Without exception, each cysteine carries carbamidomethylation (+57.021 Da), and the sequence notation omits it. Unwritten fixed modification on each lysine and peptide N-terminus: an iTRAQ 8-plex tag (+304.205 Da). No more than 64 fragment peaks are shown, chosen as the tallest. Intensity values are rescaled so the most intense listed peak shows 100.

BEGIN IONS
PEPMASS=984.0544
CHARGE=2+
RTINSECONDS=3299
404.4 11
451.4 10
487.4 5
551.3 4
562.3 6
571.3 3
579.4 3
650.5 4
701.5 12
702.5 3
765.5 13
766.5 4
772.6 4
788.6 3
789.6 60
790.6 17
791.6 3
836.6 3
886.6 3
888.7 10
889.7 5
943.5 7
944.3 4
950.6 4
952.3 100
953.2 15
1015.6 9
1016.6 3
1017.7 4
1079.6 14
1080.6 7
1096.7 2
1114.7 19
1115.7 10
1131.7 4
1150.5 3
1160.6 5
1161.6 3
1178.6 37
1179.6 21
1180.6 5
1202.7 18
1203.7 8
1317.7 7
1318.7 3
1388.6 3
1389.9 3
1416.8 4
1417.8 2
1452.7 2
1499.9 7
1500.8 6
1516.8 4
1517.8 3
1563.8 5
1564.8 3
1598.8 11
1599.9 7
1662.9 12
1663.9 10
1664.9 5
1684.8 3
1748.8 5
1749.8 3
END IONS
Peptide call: VM[Oxidation]VDANEVPIQK
P(correct): 0.99
Other possibilities: none in contention
Bond coverage: 10 of 11; Residues whose order the peaks leave open: P9-I10
Interpreted peaks: b1+ at 404.4, y1+ at 451.4, b2+ at 551.3, y2-NH3+ at 562.3, y2+ at 579.4, b3+ at 650.5, b4+ at 765.5, b4+ isotope at 766.5, y4-NH3+ at 772.6, y4+ at 789.6, y4+ isotope at 790.6, b5+ at 836.6, y5+ at 888.7, y5+ isotope at 889.7, b6+ at 950.6, y6+ at 1017.7, b7+ at 1079.6, b7+ isotope at 1080.6, y7-NH3+ at 1114.7, y7-NH3+ isotope at 1115.7, y7+ at 1131.7, b8-H2O+ at 1160.6, b8+ at 1178.6, b8+ isotope at 1179.6, y8+ at 1202.7, y8+ isotope at 1203.7, y9+ at 1317.7, y9+ isotope at 1318.7, y10+ at 1416.8, y10+ isotope at 1417.8, b11-NH3+ at 1499.9, b11-NH3+ isotope at 1500.8, b11+ at 1516.8, b11+ isotope at 1517.8, y11+ at 1563.8, y11+ isotope at 1564.8

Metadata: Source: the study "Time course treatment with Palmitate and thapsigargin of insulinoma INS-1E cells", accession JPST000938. The sample analysed here came from Rattus rattus. Recorded for this sample: material: INS-1E insulinoma cells; strain: INS-1E. Digestion enzyme: trypsin. Peptides were fragmented with CID and the spectra were recorded on LTQ Orbitrap Velos. Fragments were measured at unit resolution, so match them within 0.5 m/z.